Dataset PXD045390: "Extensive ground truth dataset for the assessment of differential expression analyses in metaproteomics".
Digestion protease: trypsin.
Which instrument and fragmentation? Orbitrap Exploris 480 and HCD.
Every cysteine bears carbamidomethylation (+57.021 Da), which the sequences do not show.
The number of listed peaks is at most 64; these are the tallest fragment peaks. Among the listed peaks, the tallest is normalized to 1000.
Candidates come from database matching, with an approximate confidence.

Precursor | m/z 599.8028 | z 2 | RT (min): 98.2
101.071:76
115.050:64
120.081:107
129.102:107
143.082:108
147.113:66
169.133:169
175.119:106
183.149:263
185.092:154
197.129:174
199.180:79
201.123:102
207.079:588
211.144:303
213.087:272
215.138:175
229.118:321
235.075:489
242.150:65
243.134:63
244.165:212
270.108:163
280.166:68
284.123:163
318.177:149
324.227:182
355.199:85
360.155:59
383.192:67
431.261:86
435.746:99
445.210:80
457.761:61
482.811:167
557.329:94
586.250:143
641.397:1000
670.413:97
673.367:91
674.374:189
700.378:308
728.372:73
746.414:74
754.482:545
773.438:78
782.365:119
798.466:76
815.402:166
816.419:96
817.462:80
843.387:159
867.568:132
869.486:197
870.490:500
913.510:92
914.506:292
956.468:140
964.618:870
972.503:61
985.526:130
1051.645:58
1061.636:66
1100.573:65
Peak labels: y1 147.113, y6 728.372, y7 843.387, y8 956.468, b2 243.134, y1-H2O 129.102, a2 215.138, immonium F 120.081
Proposed peptides:
1. EILDYAEAFK: 0.80
2. DPGLDPEWIR picked at isotope +1: 0.10
Different peptides fit this precursor.
Neutral mass: 1197.591 Da
Probably mixed in: M[Oxidation]SPILPLIGGGK, charge 2, m/z 599.85; its peaks: b2 235.075, y4 318.177, y5 431.261, b4 445.210, y7 641.397, y8 754.482, y9 867.568, y10 964.618, y11 1051.645